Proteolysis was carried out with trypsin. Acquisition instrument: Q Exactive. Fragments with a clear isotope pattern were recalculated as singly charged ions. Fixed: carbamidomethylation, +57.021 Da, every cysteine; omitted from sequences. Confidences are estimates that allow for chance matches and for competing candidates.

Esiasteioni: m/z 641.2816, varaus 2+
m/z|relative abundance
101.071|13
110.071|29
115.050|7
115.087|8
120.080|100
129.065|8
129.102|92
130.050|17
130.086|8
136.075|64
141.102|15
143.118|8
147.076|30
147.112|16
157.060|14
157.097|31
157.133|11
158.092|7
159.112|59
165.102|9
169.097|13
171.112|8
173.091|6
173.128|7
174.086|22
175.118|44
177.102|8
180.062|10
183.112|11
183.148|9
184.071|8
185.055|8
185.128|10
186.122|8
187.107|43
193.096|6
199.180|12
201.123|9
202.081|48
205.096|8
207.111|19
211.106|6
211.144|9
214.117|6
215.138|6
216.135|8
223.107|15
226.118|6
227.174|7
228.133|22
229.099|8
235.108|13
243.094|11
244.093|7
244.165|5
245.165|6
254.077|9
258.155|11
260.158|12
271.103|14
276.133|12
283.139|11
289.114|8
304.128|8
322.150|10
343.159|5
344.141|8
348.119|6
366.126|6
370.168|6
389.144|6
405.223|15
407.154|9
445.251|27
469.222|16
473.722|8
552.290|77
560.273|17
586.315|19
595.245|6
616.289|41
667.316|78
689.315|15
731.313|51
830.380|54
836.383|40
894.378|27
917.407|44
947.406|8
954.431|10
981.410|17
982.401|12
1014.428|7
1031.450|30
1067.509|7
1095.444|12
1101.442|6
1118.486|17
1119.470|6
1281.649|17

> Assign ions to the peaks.
120.080 immonium F; 667.316 y5-CH4SO; 552.290 y4-CH4SO; 136.075 immonium Y; 159.112 a2; 830.380 y6-CH4SO; 731.313 y5; 917.407 y7-CH4SO; 175.118 y1; 187.107 b2; 616.289 y4; 1031.450 y8-CH4SO; 894.378 y6; 1118.486 y9-CH4SO; 981.410 y7; 469.222 y3; 405.223 y3-CH4SO; 271.103 int. SNS-H2O; 169.097 b2-H2O; 1095.444 y8; 258.155 y2-CH4SO; 283.139 b3-H2O; 322.150 y2; 289.114 int. SNS; 158.092 y1-NH3; 370.168 b4-H2O; 366.126 int. SYD; 348.119 int. SYD-H2O

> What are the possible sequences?
VSNSYDFFM[+15.9949]R
Confidence: firm
Other contenders: none close

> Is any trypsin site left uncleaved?
None were missed.

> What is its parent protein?
aspartate--tRNA ligase (DASC09_031610, A0AAV5QMP2, Saccharomycopsis crataegensis), residues 459 to 468.